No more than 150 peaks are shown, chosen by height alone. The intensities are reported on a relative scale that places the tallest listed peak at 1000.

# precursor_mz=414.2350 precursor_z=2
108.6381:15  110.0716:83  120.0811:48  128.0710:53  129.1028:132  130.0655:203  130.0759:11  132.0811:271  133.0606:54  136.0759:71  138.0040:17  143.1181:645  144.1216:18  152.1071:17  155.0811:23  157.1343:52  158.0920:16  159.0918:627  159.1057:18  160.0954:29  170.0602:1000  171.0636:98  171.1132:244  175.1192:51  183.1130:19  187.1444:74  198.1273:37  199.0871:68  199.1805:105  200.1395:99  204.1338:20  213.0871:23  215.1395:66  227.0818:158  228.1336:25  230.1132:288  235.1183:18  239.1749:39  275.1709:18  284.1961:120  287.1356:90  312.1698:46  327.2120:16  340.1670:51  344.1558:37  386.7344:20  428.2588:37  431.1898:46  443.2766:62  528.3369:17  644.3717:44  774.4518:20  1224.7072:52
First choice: GIILSGGPN - almost certain, 99%
Error: +0.7 ppm; Share of listed intensity explained: 28%; Bond coverage: 7 of 8; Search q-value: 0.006; Source protein: GMP synthase [glutamine-hydrolyzing] (guaA, P29727)
Fragment ions: y1+ at 133.0606 | y2+ at 230.1132 | y3+ at 287.1356 | y4+ at 344.1558 | y5+ at 431.1898 | b2+ at 171.1132 | b3+ at 284.1961 | y2-NH3+ at 213.0871 | a2+ at 143.1181 | a2+ M+1 at 144.1216

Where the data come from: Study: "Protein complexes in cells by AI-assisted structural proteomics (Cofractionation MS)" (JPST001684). The sample was sourced from Bacillus subtilis subsp. subtilis str. 168. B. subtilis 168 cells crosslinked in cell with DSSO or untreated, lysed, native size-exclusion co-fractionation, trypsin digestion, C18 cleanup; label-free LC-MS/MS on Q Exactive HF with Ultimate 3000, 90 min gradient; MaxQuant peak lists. Sample conditions: strain: 168. Protease: trypsin.